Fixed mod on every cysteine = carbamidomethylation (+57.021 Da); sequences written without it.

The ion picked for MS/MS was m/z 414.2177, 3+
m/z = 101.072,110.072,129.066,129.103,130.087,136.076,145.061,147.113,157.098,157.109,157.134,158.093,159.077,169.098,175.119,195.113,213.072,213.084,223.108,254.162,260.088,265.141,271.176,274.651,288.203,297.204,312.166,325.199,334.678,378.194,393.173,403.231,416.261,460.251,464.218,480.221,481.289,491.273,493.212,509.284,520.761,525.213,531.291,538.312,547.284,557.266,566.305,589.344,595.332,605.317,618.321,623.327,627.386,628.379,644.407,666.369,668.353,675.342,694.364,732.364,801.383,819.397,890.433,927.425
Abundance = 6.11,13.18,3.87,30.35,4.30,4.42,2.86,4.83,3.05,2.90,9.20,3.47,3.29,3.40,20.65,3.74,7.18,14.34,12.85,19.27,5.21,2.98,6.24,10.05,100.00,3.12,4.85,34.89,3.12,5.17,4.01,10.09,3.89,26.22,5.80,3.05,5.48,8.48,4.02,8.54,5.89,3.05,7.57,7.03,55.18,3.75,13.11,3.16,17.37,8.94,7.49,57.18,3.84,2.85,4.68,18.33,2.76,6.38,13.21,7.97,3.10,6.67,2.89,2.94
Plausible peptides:
#1 RPAPSGGASGDLR, 99%
Elemental formula: C50H85N19O18; Theoretical neutral mass: 1239.6320 Da; Intensity explained: 74%; Backbone bonds with an ion: 11 of 12; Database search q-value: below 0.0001; Protein match: mRNA decay activator protein ZFP36L2 (ZFP36L2, P47974); Protein positions: 222-234; Protein's organism: Homo sapiens; Residues the ladder does not order: R1-P2
Fragment matches: 101.072 [internal GA-CO], 129.066 [internal GA], 145.061 [internal SG], 157.109 [y1-H2O+], 158.093 [y1-NH3+], 159.077 [internal AS], 169.098 [internal PA], 175.119 [y1+], 254.162 [b2+], 260.088 [internal SGD], 265.141 [y5-H2O++], 271.176 [y2-NH3+], 274.651 [b6-H2O++], 288.203 [y2+], 297.204 [a3+], 312.166 [b7++], 325.199 [b3+], 403.231 [y3+], 460.251 [y4+], 481.289 [a5+], 491.273 [b5-H2O+], 509.284 [b5+], 538.312 [a6+], 547.284 [y5+], 566.305 [b6+], 595.332 [a7+], 605.317 [b7-H2O+], 618.321 [y6+], 623.327 [b7+], 666.369 [a8+], 675.342 [y7+], 694.364 [b8+], 732.364 [y8+], 801.383 [y9-H2O+], 819.397 [y9+]

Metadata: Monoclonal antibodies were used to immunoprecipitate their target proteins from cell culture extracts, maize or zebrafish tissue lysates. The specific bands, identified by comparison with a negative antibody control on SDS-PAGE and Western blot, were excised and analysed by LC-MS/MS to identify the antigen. The proteins were cleaved with trypsin. Fragmentation: HCD.